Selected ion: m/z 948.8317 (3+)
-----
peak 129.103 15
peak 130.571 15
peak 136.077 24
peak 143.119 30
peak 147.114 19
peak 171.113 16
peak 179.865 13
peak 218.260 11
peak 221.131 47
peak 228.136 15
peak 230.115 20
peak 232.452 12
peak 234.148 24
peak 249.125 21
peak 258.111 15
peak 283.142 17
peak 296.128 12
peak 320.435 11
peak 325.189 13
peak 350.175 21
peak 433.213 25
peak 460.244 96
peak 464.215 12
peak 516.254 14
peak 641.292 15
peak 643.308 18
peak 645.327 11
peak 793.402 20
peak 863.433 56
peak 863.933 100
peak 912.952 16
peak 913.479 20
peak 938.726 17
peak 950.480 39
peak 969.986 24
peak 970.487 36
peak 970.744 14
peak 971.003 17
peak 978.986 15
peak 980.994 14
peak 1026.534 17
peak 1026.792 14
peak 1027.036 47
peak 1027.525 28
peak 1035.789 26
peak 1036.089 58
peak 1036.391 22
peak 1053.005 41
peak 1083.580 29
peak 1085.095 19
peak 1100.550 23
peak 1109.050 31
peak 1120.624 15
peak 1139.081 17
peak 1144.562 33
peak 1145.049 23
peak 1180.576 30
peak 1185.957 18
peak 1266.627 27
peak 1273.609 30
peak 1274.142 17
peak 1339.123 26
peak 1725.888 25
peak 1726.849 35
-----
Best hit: TFTTTQILNVPNLMGLHSLSTDPESK
Conf.: 0.90
Close rivals: n/a
Intensity explained: 38%; Bond coverage: 11 of 25; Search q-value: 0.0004; Source protein: Cytochrome-c oxidase (DEACI_0711, A0A8S0WEF1)
Explained peaks:
147.11	y1
234.15	y2
460.24	y4
1100.55	y10
1725.89	y16
863.43	y16^2
912.95	y17^2
969.99	y18^2
1026.53	y19^2
249.13	b2
350.18	b3
793.40	b7
1085.10	b20^2
129.10	y1-H2O
433.21	b4-H2O
221.13	a2
325.19	internal PNL
863.93	y16^2+i
970.49	y18^2+i

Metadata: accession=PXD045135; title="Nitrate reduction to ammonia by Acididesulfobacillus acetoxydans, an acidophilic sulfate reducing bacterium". In terms of species, the sample is from Acididesulfobacillus acetoxydans. Conditions of this sample: strain: DSM 29876; material: cells; medium: anoxic basal medium with glycerol and yeast extract; time: mid-exponential phase; treatment: nitrate as electron acceptor (20 mM nitrate). The enzyme used for digestion was trypsin. For these measurements the instrument was Orbitrap Exploris 480 and fragmentation was done by HCD.